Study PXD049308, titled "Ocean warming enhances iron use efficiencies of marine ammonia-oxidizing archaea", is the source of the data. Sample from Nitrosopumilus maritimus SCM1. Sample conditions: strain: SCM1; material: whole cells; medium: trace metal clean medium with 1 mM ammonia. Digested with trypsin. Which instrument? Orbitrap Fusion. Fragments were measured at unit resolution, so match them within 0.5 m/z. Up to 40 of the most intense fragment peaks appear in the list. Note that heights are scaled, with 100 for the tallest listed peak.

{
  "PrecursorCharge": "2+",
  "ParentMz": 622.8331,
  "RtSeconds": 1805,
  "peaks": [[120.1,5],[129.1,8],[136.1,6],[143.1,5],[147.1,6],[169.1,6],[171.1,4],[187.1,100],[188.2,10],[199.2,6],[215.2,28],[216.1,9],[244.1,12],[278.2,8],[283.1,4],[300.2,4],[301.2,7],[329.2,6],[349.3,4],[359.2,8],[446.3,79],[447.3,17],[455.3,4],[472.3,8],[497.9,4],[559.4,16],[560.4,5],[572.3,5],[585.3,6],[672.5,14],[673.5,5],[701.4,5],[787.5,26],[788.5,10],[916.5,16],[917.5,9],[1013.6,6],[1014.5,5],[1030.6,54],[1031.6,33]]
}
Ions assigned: {"y1 +K": 147.1, "y2 +M": 278.2, "y3 +A": 349.3, "y4 +P": 446.3, "y5 +L": 559.4, "y6 +L": 672.5, "y7 +D": 787.5, "y8 +E": 916.5, "y9 +N": 1030.6, "y10^2 +L": 572.3, "b2 +TL": 215.2, "b3 +N": 329.2, "y1-H2O": 129.1, "y9-NH3": 1013.6, "a2": 187.1, "a3": 301.2, "y4 M+1": 447.3, "y5 M+1": 560.4, "y6 M+1": 673.5, "y7 M+1": 788.5, "y8 M+1": 917.5, "y9 M+1": 1031.6}
Matches:
- TLNEDLLPAMK | secure, 99%
Mods: none
Chemical formula: C54H93N13O18S
Mass error: +2.7 ppm